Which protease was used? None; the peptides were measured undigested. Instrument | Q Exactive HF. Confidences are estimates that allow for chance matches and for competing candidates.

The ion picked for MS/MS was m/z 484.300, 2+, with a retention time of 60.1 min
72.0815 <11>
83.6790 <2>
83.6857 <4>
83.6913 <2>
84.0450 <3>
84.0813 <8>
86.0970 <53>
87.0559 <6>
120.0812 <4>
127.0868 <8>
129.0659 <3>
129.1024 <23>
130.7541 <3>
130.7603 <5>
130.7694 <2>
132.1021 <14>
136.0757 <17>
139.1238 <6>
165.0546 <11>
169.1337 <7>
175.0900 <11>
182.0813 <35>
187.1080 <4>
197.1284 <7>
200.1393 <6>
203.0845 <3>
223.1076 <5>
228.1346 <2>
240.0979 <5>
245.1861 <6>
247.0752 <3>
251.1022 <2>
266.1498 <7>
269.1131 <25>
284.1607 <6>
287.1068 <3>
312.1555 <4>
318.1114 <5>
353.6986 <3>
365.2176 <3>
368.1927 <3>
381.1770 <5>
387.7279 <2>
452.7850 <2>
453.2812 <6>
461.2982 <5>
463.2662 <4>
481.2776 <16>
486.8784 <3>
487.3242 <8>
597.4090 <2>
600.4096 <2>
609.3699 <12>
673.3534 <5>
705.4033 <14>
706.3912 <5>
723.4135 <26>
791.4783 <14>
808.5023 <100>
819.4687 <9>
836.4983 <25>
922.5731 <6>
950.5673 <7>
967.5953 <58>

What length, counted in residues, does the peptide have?
8 residues.

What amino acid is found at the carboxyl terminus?
Leucine or isoleucine, L/I.

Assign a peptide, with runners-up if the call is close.
- [-17.0265]-QQKIKNIL 99%

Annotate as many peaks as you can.
84.0450 a1
84.0813 immonium K-NH3
86.0970 immonium L/I
87.0559 immonium N
132.1021 y1
240.0979 b2
245.1861 y2
353.6986 b6-NH3^2
368.1927 b3
453.2812 a4
463.2662 b4-H2O
481.2776 b4
487.3242 y4
600.4096 y5
609.3699 b5
705.4033 b6-H2O
706.3912 b6-NH3
723.4135 b6
808.5023 a7
819.4687 b7-NH3
836.4983 b7
967.5953 prec

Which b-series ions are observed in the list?
b2, b3, b4, b5, b6 and b7.

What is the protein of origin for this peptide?
Protein-arginine deiminase type-4 (PADI4, Q9UM07), residues 523 to 530.